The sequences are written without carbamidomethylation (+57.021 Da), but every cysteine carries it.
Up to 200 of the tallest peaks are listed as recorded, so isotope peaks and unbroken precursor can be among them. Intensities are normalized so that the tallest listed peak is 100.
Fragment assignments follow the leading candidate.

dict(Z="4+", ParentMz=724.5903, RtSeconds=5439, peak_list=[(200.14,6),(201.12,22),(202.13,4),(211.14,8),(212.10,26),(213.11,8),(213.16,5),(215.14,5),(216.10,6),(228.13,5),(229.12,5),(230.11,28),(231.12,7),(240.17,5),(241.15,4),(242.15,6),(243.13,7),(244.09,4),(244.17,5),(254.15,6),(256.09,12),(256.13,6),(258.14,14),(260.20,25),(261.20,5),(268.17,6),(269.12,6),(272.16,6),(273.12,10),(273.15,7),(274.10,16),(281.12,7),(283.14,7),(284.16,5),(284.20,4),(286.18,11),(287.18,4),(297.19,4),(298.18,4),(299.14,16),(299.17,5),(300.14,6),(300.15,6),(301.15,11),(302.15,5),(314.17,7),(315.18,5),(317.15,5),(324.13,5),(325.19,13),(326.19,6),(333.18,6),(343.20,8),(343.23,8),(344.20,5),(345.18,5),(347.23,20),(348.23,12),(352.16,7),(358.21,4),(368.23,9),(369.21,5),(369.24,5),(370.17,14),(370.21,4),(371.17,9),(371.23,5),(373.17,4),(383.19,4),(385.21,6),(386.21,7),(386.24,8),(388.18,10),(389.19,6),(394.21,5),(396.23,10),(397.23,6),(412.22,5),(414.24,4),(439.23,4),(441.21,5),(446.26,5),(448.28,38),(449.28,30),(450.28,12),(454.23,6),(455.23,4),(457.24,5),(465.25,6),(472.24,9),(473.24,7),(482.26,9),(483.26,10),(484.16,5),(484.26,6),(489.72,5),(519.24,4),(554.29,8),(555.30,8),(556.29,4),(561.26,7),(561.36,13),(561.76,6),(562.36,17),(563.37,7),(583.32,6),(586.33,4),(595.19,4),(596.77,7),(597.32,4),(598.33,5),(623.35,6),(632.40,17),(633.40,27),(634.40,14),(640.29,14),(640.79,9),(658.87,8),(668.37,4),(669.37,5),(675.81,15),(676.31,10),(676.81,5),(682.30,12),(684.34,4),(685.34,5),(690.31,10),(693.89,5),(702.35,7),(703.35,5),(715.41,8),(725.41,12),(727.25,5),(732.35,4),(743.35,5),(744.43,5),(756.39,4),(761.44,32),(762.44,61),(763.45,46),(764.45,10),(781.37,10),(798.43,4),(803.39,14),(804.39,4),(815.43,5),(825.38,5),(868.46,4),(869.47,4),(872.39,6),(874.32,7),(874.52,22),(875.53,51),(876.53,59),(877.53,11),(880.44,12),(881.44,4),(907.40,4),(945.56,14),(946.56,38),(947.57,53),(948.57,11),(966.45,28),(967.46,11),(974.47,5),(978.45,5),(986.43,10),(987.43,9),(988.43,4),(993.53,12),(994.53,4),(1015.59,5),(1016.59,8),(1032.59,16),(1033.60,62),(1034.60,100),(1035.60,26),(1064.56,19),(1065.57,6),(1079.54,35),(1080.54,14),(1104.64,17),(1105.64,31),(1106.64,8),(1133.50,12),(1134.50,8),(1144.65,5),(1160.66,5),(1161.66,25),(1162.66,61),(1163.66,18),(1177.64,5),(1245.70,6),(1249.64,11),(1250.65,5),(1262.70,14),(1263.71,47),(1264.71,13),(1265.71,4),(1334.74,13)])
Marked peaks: 260.20 y2, 274.10 b3, 675.81 b12++, 640.29 b11++, 256.09 b3-H2O, 1133.50 y9, 986.43 y8, 676.31 b12++ iso1, 640.79 b11++ iso1, 987.43 y8 iso1, 1134.50 y9 iso1, 872.39 y7, 583.32 y5, 743.35 y6, 345.18 a4, 261.20 y2 iso1, 825.38 b15++, 676.81 b12++ iso2, 446.26 y4, 373.17 b4, 732.35 b13++, 988.43 y8 iso2
Rank 1: ASDVIEHHNFEALADIFNECHADLK
Confidence: 90%
PTMs: only the fixed ones; Calculated mass: 2894.3294 Da; Error: +0.9 ppm; Backbone bonds with an ion: 13 of 24; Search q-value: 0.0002; Observed mass: 2894.332 Da; Order not shown by the fragments: A1-D3, I5-E11, A14-D15, A22-D23, L24-K25
Apparently also in the isolation window: SANIALVVYADGEK (2+), giving 273.12 b3, 333.18 y3, 457.24 b5, 519.24 y5, 682.30 y6, 781.37 y7, 880.44 y8, 993.53 y9, 1064.56 y10

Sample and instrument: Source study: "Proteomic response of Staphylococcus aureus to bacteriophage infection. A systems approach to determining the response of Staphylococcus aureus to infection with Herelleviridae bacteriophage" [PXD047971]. The origin of the sample is Staphylococcus aureus. Recorded for this sample: strain: SA191REV (sequence type 239); material: cells; medium: LB. Proteins were subjected to digestion with trypsin. Measurements were performed with Q Exactive HF as the instrument.